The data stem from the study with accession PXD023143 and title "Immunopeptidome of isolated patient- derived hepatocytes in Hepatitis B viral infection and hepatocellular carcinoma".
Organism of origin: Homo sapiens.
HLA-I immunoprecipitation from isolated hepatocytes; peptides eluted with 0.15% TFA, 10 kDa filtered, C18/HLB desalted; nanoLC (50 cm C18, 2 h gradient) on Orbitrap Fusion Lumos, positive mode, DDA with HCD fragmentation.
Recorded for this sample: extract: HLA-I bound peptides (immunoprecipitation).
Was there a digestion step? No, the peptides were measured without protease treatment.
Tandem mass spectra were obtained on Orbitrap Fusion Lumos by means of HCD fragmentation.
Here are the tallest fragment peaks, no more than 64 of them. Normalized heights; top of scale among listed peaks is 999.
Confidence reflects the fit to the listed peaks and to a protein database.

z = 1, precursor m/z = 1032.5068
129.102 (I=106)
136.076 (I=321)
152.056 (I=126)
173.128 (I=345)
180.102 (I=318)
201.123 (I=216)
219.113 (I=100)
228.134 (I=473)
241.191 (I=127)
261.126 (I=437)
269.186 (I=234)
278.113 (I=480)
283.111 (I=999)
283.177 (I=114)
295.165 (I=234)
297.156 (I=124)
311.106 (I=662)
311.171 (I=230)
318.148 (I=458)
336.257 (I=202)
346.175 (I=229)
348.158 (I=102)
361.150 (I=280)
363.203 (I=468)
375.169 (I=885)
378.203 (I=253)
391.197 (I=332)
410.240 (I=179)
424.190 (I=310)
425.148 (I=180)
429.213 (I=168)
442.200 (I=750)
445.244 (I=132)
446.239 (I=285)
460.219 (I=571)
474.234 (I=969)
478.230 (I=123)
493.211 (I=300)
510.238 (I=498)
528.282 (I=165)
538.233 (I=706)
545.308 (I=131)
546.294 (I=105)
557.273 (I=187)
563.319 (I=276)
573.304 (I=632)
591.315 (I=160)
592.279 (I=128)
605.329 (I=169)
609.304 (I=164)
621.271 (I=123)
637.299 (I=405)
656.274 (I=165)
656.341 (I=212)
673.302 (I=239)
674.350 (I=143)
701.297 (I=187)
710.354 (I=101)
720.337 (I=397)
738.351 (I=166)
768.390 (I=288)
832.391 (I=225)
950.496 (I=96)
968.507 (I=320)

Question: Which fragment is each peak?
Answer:
295.165: y2
442.200: y3
832.391: y7
201.123: b2
478.230: b5
591.315: b6
738.351: b7
378.203: y3-CH4SO
424.190: y3-H2O
605.329: y6-CH4SO
768.390: y7-CH4SO
460.219: b5-H2O
573.304: b6-H2O
674.350: b7-CH4SO
720.337: b7-H2O
173.128: a2
563.319: a6
710.354: a7
968.507: precursor-CH4SO
228.134: GGL internal
278.113: YGG internal
318.148: GLM(ox) internal
375.169: GGLM(ox) internal
391.197: YGGL internal
136.076: imm Y

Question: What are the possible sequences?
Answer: TVYGGLM(ox)YI (prob. 99%)

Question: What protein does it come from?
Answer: Kelch-like protein 9 (KLHL9, Q9P2J3), residues 442 to 450.

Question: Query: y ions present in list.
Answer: y2, y3 and y7.

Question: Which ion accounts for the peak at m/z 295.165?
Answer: Identity of m/z 295.165: y2 - the last 2 residues (YI), charge 1+.